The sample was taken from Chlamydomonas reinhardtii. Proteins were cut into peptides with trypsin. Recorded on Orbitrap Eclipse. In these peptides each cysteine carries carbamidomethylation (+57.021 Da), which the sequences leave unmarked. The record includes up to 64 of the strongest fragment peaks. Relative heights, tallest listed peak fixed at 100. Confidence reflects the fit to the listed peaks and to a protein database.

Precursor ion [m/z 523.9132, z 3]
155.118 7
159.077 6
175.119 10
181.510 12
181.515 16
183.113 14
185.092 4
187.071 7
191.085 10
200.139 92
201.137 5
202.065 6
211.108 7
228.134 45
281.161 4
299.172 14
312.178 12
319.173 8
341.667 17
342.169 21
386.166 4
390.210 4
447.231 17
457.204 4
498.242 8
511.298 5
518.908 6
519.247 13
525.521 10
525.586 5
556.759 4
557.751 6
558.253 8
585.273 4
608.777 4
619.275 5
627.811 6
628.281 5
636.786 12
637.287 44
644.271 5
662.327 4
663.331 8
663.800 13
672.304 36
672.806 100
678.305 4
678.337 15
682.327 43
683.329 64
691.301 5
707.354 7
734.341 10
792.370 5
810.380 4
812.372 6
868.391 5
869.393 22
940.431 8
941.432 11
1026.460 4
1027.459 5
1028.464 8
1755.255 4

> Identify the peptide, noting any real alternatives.
1) NLAGTSSAGEPSGEHR - 99%

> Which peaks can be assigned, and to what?
175.119,y(1) +R
312.178,y(2) +H
498.242,y(4) +GE
585.273,y(5) +S
682.327,y(6) +P
341.667,y(6)++
868.391,y(8) +GE
1026.460,y(10) +SA
228.134,b(2) +NL
299.172,b(3) +A
211.108,b(2)-NH3
281.161,b(3)-H2O
200.139,a(2)